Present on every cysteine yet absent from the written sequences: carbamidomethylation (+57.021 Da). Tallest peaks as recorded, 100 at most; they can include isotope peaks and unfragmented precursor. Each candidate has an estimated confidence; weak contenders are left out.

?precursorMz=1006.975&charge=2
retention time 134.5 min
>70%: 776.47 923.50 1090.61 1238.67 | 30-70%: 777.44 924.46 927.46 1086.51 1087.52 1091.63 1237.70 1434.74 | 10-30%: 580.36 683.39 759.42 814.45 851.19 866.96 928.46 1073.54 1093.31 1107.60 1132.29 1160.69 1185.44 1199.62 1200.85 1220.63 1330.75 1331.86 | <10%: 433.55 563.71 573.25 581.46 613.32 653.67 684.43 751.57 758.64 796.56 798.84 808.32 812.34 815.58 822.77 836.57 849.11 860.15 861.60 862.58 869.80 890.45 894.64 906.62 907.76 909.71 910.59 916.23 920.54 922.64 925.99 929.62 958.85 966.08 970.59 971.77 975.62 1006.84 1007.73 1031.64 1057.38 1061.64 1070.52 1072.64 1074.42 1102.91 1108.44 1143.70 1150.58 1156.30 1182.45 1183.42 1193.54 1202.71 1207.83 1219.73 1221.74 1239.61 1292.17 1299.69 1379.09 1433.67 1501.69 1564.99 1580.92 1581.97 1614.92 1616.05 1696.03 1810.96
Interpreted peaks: [(580.36, "y5"), (776.47, "y7"), (923.50, "y8"), (1086.51, "y9"), (1199.62, "y10"), (1330.75, "y11"), (1614.92, "y14"), (683.39, "b7"), (814.45, "b8"), (927.46, "b9"), (1090.61, "b10"), (1237.70, "b11"), (1433.67, "b13"), (1580.92, "b14"), (759.42, "y7-NH3"), (796.56, "b8-H2O"), (910.59, "b9-NH3"), (1072.64, "b10-H2O"), (1073.54, "b10-NH3"), (1219.73, "b11-H2O"), (1220.63, "b11-NH3"), (581.46, "y5 M+1"), (684.43, "b7 M+1"), (777.44, "y7 M+1"), (815.58, "b8 M+1"), (924.46, "y8 M+1"), (928.46, "b9 M+1"), (1074.42, "b10-NH3 M+1"), (1091.63, "b10 M+1"), (1221.74, "b11-NH3 M+1")]
Best hit: DPSVNGIMIYFPVFNDGQ [fairly high]
Modifications: none; Chemical formula: C92H133N21O28S; Calculated monoisotopic mass: 2011.9350 Da; Share of listed intensity explained: 57%; Bond coverage: 8 of 17; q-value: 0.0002; Protein match: Methylenetetrahydrofolate dehydrogenase [NAD(+)] (mtd1, Q9P786); Position in protein: 91-108; Neutral mass: 2011.935 Da; Order taken from the database: D1-V4, N5-I7, P12-V13, N15-Q18

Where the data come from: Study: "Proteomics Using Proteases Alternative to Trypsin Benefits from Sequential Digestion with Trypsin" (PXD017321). The sample is from Schizosaccharomyces pombe OY26. Conditions of this sample: strain: oy26; material: whole cell lysate; extract: in-gel digest with AspN. Digestion of the proteins employed Asp-N. Spectra were acquired by CID fragmentation; the instrument was LTQ Orbitrap Elite. Fragment tolerance: 0.5 m/z.